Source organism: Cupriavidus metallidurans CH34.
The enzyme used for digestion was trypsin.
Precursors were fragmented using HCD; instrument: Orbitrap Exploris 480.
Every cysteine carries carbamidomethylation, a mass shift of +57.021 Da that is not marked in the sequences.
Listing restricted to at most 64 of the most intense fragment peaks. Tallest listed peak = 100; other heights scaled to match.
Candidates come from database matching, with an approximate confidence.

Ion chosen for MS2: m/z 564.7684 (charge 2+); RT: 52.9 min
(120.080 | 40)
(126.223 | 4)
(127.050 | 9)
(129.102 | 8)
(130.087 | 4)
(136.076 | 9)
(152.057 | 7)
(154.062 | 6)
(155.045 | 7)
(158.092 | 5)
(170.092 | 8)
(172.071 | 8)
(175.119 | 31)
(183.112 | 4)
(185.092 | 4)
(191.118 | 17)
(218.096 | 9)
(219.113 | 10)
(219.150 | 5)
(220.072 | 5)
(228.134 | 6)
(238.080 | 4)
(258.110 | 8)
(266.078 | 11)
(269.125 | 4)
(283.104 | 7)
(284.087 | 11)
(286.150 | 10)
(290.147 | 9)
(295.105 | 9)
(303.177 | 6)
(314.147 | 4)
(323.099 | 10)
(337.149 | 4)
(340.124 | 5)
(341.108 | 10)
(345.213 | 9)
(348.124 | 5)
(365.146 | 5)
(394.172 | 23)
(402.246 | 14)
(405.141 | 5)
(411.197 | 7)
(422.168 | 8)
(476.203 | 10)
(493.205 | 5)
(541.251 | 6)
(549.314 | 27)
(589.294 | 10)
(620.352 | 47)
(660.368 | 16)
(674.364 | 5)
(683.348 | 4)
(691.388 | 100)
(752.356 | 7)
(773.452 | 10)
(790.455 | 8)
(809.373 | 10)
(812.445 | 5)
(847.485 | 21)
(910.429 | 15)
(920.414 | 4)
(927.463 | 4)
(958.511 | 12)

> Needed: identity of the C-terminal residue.
R (arginine).

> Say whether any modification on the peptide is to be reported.
None.

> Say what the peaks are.
175.119 [y1 +R] | 290.147 [y2 +D] | 476.203 [y4 +GE] | 589.294 [y5 +L] | 752.356 [y6 +Y] | 809.373 [y7 +G] | 910.429 [y8 +T] | 219.113 [b2 +AF] | 158.092 [y1-NH3] | 286.150 [y5-H2O 2+] | 191.118 [a2] | 120.080 [imm(F)] | 136.076 [imm(Y)]

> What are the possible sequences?
AFTGYLGEDR, 0.99

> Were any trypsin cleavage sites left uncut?
None present.

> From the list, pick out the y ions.
y1, y2, y4, y5, y6, y7 and y8.